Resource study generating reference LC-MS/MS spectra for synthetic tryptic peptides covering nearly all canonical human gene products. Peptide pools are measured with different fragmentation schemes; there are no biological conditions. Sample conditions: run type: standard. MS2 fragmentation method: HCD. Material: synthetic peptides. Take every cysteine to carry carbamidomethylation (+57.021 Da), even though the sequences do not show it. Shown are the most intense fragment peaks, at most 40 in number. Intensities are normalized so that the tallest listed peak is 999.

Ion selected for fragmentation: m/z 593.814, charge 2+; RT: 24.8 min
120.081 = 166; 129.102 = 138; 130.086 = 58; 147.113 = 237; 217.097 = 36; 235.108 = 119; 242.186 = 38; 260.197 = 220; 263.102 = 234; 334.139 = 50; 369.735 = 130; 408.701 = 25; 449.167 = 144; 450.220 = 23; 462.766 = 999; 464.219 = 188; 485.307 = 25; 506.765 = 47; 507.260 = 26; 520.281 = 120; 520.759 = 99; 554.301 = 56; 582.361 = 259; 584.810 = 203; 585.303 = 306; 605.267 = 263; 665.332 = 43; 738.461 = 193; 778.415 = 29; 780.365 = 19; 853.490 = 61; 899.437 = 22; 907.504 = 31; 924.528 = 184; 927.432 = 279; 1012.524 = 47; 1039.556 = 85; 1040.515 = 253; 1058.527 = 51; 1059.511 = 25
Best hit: FDADRPPQLK (prob. 99%)
Mods: none
Molecular formula: C53H83N15O16
Calculated monoisotopic mass: 1185.6142 Da
Observed mass: 1185.613 Da
Order not shown by the fragments: P7-Q8
Interpreted peaks: 147.11 is y1; 260.20 is y2; 485.31 is y4; 582.36 is y5; 738.46 is y6; 369.74 is y6²⁺; 853.49 is y7; 924.53 is y8; 462.77 is y8²⁺; 1039.56 is y9; 520.28 is y9²⁺; 263.10 is b2; 334.14 is b3; 449.17 is b4; 605.27 is b5; 927.43 is b8; 464.22 is b8²⁺; 1040.52 is b9; 520.76 is b9²⁺; 129.10 is y1-H2O; 130.09 is y1-NH3; 242.19 is y2-H2O; 907.50 is y8-NH3; 235.11 is a2; 899.44 is a8; 1012.52 is a9; 584.81 is parent-H2O²⁺; 585.30 is parent-NH3²⁺; 120.08 is immonium F